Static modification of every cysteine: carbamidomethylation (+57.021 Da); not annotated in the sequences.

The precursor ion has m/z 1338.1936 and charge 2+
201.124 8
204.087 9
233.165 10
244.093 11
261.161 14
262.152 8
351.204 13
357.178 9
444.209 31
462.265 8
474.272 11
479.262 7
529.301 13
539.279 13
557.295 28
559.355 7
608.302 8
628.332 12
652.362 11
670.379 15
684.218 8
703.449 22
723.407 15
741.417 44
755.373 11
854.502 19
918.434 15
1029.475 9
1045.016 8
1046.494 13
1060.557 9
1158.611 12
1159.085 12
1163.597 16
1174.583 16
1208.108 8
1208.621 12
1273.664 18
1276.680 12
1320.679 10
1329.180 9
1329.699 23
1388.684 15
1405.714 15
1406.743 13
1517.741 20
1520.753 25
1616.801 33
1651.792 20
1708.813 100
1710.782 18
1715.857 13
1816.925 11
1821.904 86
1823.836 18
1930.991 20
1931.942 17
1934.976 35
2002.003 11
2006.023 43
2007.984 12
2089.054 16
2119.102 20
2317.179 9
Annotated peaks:
* 351.204 = y3 +FGK
* 479.262 = y4 +Q
* 608.302 = y5 +E
* 755.373 = y6 +F
* 918.434 = y7 +Y
* 1046.494 = y8 +Q
* 1174.583 = y9 +K
* 1273.664 = y10 +V
* 1388.684 = y11 +D
* 1517.741 = y12 +E
* 1616.801 = y13 +V
* 1715.857 = y14 +V
* 1816.925 = y15 +T
* 1930.991 = y16 +N
* 2002.003 = y17 +A
* 2089.054 = y18 +S
* 1045.016 = y18²⁺
* 1208.108 = y22²⁺
* 261.161 = b2 +IF
* 474.272 = b5 +VGG
* 1029.475 = y8-NH3
* 233.165 = a2
* 1329.180 = precursor-H2O²⁺
* 1329.699 = precursor-NH3²⁺
First choice: IFVGGLSANTVVEDVKQYFEQFGK (0.99)
Modifications: none
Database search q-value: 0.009
Source protein: RNA-binding protein Musashi homolog 2 (MSI2, Q96DH6)
Residues: 112-135
Taxon: Homo sapiens
Neutral mass: 2674.373 Da
Order taken from the database: I1-F2, V3-G5, F22-K24
Likely co-fragmented peptide: SLQDIIAILGMDELSEEDKLTVSR/2 at m/z 1338.19, with b2 201.124, y2 262.152, b4 444.209, y4 462.265, b5 557.295, b6 670.379, y6 703.449, b7 741.417, b8 854.502, y10 1163.597, y11 1276.680, y12 1405.714, y13 1520.753, y14 1651.792, y15 1708.813, y16 1821.904, y17 1934.976, y18 2006.023, y19 2119.102

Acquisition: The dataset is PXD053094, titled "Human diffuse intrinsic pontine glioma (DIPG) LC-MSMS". Species sampled: Homo sapiens. The sample: material: anti-Flag immunoprecipitate from whole-cell lysate; extract: Flag affinity pull-down, SDS-PAGE gel bands. Digestion enzyme: trypsin. The measurements used Q Exactive HF as the mass spectrometer and HCD for fragmentation.